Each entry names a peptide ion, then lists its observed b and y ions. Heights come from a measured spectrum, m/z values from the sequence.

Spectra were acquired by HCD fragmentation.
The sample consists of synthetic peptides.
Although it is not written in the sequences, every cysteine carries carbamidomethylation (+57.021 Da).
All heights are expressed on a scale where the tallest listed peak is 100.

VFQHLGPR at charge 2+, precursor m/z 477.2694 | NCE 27
175.119	5	y1
247.144	26	b2
272.172	10	y2
290.172	20	y5^2+
329.193	63	y3
354.201	26	y6^2+
375.203	13	b3
427.735	100	y7^2+
442.277	48	y4
512.262	14	b4
579.336	85	y5
625.346	18	b5
682.367	5	b6
707.395	90	y6
854.463	17	y7

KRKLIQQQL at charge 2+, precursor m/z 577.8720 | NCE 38
132.102	17	y1
260.160	12	y2
285.203	21	b2
320.237	18	b5^2+
384.266	45	b6^2+
413.298	12	b3
448.295	56	b7^2+
512.325	28	b8^2+
526.382	36	b4
639.466	77	b5
767.525	100	b6
895.584	59	b7

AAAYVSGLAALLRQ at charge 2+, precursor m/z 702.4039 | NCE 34
143.081	23	b2
147.076	3	y1
214.119	56	b3
303.178	10	y2
377.182	23	b4
416.262	11	y3
476.250	5	b5
529.346	11	y4
563.282	2	b6
600.383	20	y5
671.420	27	y6
733.388	2	b8
784.504	9	y7
841.525	34	y8
928.557	100	y9
1027.626	41	y10
1190.689	10	y11
1261.726	4	y12

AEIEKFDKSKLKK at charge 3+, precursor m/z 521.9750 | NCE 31
147.113	15	y1
201.087	45	b2
275.208	5	y2
302.213	4	y5^2+
314.171	5	b3
366.261	10	y6^2+
388.292	4	y3
443.214	3	b4
497.308	6	y8^2+
516.387	3	y4
561.356	22	y9^2+
571.309	1	b5
588.817	3	b10^2+
603.419	10	y5
625.877	39	y10^2+
645.359	6	b11^2+
682.419	100	y11^2+
709.406	14	b12^2+
731.514	4	y6
746.940	17	y12^2+
833.404	6	b7
846.541	4	y7
993.609	6	y8
1121.704	1	y9

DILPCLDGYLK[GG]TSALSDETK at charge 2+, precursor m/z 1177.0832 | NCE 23
229.118	6	b2
342.202	5	b3
377.203	3	y3
492.230	2	y4
579.262	5	y5
692.346	2	y6
712.370	3	b6
763.383	2	y7
827.397	3	b7
850.415	4	y8
951.463	8	y9
1006.486	100	y17^2+
1047.482	4	b9
1063.028	15	y18^2+
1119.570	3	y19^2+
1193.601	5	y10
1306.685	5	y11
1402.703	2	b11
1526.770	6	y13
1641.797	4	y14
1754.881	2	y15

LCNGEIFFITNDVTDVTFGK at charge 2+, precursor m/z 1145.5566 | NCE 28
147.113	6	y1
204.134	15	y2
274.122	25	b2
351.203	29	y3
388.165	7	b3
452.250	70	y4
551.319	18	y5
574.229	58	b5
666.346	18	y6
687.313	36	b6
767.393	26	y7
834.381	20	b7
866.462	9	y8
981.450	40	b8
1094.534	20	b9
1095.532	44	y10
1196.579	100	y11
1309.663	65	y12
1456.732	54	y13
1603.800	39	y14
1716.884	6	y15